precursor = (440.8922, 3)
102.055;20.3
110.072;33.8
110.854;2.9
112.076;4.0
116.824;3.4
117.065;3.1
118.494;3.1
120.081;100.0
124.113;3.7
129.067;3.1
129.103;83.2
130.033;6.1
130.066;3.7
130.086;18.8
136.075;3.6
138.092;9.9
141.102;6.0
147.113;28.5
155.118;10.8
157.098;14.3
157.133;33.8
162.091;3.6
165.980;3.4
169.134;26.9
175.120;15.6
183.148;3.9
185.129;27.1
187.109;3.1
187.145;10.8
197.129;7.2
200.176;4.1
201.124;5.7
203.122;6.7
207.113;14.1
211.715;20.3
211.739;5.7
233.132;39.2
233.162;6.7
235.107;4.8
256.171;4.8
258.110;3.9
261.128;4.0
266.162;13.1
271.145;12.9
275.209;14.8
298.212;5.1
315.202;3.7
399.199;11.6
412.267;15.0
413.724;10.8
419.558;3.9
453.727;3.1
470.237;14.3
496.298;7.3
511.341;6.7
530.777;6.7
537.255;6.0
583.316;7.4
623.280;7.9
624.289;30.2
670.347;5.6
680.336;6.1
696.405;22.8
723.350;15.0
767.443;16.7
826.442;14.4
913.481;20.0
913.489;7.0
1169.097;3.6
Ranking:
1) M(+15.99)LFSGEEVHKK, probability 0.99
Formula: C58H93N15O18S
Monoisotopic mass: 1319.6544 Da
Mass error: +0.3 ppm
Intensity explained: 48%
Cleavages seen: 7 of 10
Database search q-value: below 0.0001
Measured neutral mass: 1319.655 Da
Assigned peaks:
  102.055 immonium E
  110.072 immonium H
  120.081 immonium F
  129.103 y1-H2O
  130.086 y1-NH3
  147.113 y1
  197.129 b2-CH4SO
  233.132 a2
  256.171 y4++
  261.128 b2
  275.209 y2
  412.267 y3
  413.724 y7++
  419.558 parent-CH4SO+++
  511.341 y4
  530.777 y9++
  826.442 y7
  913.481 y8

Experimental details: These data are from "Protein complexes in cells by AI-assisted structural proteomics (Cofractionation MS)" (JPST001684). organism=Bacillus subtilis subsp. subtilis str. 168. Conditions of this sample: strain: 168. Proteins were digested with trypsin. The data come from Q Exactive.